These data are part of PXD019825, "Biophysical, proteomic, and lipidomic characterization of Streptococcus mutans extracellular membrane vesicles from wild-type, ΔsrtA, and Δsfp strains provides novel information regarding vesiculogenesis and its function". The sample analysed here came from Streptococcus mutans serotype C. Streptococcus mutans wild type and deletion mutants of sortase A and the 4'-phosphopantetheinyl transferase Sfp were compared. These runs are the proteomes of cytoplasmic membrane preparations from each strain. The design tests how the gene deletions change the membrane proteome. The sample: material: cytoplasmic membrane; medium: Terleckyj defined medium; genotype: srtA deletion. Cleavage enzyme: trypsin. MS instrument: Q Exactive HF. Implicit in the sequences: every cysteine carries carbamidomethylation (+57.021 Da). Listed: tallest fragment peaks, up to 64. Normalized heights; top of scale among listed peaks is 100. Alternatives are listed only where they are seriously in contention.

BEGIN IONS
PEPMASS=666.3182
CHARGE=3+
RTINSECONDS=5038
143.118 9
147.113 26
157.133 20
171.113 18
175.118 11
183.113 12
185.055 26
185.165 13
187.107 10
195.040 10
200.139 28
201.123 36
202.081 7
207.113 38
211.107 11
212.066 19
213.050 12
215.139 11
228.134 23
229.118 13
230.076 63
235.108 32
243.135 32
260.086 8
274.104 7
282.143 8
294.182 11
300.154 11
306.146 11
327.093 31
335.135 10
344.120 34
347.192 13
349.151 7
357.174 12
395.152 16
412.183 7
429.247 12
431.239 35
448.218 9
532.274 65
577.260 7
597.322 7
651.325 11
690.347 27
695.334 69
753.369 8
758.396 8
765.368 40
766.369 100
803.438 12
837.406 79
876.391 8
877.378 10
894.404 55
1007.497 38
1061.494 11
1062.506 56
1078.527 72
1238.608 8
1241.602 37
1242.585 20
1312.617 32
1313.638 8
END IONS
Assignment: DNNIEVAYALENGYHFK
Confidence: high, 99%
Molecular formula: C90H129N23O29 | Calculated monoisotopic mass: 1995.9327 Da | Share of listed intensity explained: 40% | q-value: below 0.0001 | Source protein: UDP-N-acetylmuramate--L-alanine ligase (murC, Q8DSP4) | Protein's organism: Streptococcus mutans | Neutral mass: 1995.933 Da
Peak annotations: y(1) at 147.11 | y(2) at 294.18 | y(3) at 431.24 | y(5) at 651.33 | y(6) at 765.37 | y(7) at 894.40 | y(8) at 1007.50 | y(9) at 1078.53 | y(10) at 1241.60 | y(11) at 1312.62 | b(2) at 230.08 | b(3) at 344.12 | y(7)-18 at 876.39 | y(7)-17 at 877.38 | y(9)-17 at 1061.49 | b(2)-18 at 212.07 | b(2)-17 at 213.05 | b(3)-17 at 327.09 | a(2) at 202.08 | internal EVA-18 at 282.14 | internal EVA at 300.15 | internal AYA at 306.15 | internal NGY at 335.14 | internal NIE at 357.17
Likely interfering peptide: IGYNLELSGDVAAYGQAEK (3+, m/z 666.67): b(2) at 171.11 | y(3) at 347.19 | b(4) at 448.22 | y(5) at 532.27 | b(6) at 690.35 | y(6) at 695.33 | y(7) at 766.37 | y(8) at 837.41 | b(10) at 1062.51